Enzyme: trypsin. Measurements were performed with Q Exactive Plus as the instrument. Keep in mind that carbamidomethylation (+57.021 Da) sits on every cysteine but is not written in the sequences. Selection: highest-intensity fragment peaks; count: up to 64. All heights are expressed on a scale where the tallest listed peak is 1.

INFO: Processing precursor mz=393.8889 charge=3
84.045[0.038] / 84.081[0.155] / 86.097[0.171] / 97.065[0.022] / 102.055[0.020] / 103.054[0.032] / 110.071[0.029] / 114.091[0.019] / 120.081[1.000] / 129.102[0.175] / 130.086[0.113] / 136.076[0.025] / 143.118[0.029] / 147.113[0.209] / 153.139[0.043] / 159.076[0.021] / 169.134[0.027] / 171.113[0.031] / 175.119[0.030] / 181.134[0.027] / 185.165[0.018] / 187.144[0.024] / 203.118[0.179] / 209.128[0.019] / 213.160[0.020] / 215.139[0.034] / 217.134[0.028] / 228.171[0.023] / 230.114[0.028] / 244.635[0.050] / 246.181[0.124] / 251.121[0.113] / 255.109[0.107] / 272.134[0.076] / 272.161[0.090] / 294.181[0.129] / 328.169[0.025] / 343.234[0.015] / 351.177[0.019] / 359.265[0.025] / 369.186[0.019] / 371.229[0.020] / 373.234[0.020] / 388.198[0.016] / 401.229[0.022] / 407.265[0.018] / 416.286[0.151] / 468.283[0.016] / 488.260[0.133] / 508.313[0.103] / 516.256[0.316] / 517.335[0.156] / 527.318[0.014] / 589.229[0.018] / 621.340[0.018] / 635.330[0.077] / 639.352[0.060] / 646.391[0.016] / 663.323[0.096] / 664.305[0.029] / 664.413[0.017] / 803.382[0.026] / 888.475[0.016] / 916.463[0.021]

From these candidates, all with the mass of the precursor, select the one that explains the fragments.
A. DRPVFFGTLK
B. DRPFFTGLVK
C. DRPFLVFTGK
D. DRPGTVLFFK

It is B, DRPFFTGLVK. The counts of b and y ions that match are 3 for A, 9 for B, 5 for C and 4 for D.

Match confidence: 0.99
What each peak is:
147.113,y1+
246.181,y2+
359.265,y3+
416.286,y4+
517.335,y5+
272.134,b2+
369.186,b3+
516.256,b4+
663.323,b5+
129.102,y1-H2O+
130.086,y1-NH3+
228.171,y2-H2O+
646.391,y6-H2O+
255.109,b2-NH3+
351.177,b3-H2O+
803.382,b7-H2O+
916.463,b8-H2O+
488.260,a4+
635.330,a5+
143.118,int. GL-CO
159.076,int. TG
171.113,int. GL
185.165,int. LV-CO
213.160,int. LV
272.161,int. TGL
371.229,int. TGLV
401.229,int. RPF
84.081,Imm-K-NH3
86.097,Imm-L/I
120.081,Imm-F